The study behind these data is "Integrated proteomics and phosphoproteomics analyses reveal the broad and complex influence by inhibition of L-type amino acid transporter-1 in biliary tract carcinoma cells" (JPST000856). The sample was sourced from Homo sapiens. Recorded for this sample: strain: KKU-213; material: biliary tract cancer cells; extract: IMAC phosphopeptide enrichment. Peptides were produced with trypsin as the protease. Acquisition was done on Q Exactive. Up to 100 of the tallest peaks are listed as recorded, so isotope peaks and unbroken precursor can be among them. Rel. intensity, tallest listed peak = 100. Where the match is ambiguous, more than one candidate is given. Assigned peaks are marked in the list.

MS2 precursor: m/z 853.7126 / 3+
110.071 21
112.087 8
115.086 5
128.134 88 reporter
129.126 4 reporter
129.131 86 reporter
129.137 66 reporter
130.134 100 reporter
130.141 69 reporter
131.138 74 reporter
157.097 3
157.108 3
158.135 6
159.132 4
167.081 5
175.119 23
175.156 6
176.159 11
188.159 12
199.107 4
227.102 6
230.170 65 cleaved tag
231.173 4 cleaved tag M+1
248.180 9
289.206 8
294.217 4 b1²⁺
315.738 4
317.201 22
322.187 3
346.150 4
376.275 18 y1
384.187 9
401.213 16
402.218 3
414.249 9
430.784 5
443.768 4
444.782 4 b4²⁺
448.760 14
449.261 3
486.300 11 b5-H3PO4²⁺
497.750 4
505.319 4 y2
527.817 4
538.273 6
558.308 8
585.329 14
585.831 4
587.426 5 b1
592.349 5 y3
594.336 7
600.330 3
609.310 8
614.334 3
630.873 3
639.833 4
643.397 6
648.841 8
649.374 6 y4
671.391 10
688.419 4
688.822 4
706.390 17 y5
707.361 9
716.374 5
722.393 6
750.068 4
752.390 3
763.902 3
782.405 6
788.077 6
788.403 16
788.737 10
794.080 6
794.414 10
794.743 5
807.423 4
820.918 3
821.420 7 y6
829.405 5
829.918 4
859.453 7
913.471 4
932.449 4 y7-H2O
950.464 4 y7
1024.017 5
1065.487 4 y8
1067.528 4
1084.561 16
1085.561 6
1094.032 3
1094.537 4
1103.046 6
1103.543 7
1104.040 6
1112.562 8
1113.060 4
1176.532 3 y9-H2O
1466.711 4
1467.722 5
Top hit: (tmt)-K(tmt)ATET(ph)T(ph)DEDEDGGSEK(tmt) [fairly confident]
PTMs: a TMT 6/10/11-plex tag on the N-terminus, a TMT 6/10/11-plex tag on K1, phosphorylation on T5, phosphorylation on T6 and a TMT 6/10/11-plex tag on K16
Theoretical neutral mass: 2558.1283 Da
Matched intensity: 55%
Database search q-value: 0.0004
Protein's organism: Homo sapiens
Measured neutral mass: 2558.116 Da
Stretches of unproven order: A2-E4, T5-E8